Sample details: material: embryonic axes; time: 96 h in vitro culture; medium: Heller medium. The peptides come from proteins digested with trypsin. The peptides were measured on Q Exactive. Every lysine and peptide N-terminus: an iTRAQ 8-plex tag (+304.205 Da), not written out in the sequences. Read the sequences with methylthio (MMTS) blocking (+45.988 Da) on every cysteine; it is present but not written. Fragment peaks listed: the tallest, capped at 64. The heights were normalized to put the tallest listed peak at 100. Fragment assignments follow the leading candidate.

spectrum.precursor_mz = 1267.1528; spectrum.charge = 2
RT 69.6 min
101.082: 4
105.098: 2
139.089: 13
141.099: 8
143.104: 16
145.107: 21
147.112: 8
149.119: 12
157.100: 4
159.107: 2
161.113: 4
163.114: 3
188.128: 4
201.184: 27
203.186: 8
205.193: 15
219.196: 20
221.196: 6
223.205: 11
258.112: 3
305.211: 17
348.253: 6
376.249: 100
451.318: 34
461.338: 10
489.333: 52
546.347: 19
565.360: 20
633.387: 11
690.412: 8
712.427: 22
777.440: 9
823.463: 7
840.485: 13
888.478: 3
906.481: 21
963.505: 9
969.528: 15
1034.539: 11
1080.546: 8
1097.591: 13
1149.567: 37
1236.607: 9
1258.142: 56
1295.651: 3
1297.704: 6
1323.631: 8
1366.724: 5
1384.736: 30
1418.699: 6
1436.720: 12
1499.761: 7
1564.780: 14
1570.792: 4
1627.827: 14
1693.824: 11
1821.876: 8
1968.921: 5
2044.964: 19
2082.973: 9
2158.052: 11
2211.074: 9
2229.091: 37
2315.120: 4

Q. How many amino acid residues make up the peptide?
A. 19 residues.

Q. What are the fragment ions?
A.
451.318,y1
565.360,y2
712.427,y3
840.485,y4
969.528,y5
1097.591,y6
1297.704,y8
1384.736,y9
1499.761,y10
1570.792,y11
1627.827,y12
2044.964,y17
2158.052,y18
376.249,b1
489.333,b2
633.387,b4
690.412,b5
777.440,b6
906.481,b7
963.505,b8
1034.539,b9
1149.567,b10
1236.607,b11
1323.631,b12
1436.720,b13
1564.780,b14
1693.824,b15
1821.876,b16
1968.921,b17
2082.973,b18
823.463,y4-NH3
1366.724,y9-H2O
888.478,b7-H2O
1418.699,b13-H2O
348.253,a1
461.338,a2
1258.142,precursor-H2O++
305.211,intact tag

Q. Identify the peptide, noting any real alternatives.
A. AIGSGSEGADSSLQEQFNK - 99%

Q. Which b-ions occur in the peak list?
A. b1, b2, b4, b5, b6, b7, b8, b9, b10, b11, b12, b13, b14, b15, b16, b17 and b18.

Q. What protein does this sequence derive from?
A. Proteasome subunit alpha type (Lalb_Chr06g0163551, A0A6A4QC25, Lupinus albus), residues 167 to 185.

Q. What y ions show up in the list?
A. y1, y2, y3, y4, y5, y6, y8, y9, y10, y11, y12, y17 and y18.